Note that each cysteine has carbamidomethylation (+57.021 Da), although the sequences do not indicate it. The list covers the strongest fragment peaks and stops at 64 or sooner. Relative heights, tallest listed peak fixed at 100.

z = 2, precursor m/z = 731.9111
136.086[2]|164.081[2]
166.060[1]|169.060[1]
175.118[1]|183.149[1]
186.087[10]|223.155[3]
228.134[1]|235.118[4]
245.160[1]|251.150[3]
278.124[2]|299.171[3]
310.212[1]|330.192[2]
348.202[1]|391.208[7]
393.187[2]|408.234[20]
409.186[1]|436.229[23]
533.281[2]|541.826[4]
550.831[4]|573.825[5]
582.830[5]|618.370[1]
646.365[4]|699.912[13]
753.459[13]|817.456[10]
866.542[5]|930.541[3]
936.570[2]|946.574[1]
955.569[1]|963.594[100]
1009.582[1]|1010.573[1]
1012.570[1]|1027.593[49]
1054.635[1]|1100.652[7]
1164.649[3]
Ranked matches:
#1 ANIHPLPVLVSM[Oxidation]R: 0.99
Formula: C65H111N19O17S
Monoisotopic mass: 1461.8126 Da
Precursor mass error: -3.4 ppm
Precursor neutral mass: 1461.808 Da
Order not shown by the fragments: A1-N2, P7-L9, S11-M12
Annotated peaks: {"b2-NH3": 169.06, "y1": 175.12, "b2": 186.09, "b3": 299.17, "internal-LPV": 310.21, "internal-IHP": 348.20, "a4": 408.23, "y3": 409.19, "b4": 436.23, "b5": 533.28, "y10-CH4SO 2+": 550.83, "y10-H2O 2+": 573.83, "y10 2+": 582.83, "a6": 618.37, "b6": 646.37, "prec-CH4SO 2+": 699.91, "y7-CH4SO": 753.46, "y7": 817.46, "y8-CH4SO": 866.54, "y8": 930.54, "b9": 955.57, "y9-CH4SO": 963.59, "y9-H2O": 1009.58, "y9-NH3": 1010.57, "y9": 1027.59, "b10": 1054.64, "y10-CH4SO": 1100.65, "y10": 1164.65}

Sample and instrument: In terms of species, the sample is from Flavobacterium johnsoniae UW101. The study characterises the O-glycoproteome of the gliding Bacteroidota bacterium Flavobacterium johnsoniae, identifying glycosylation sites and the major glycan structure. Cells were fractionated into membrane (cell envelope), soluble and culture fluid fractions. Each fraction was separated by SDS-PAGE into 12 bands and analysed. Proteolytic enzyme: trypsin. For these measurements the instrument was Orbitrap Fusion Lumos.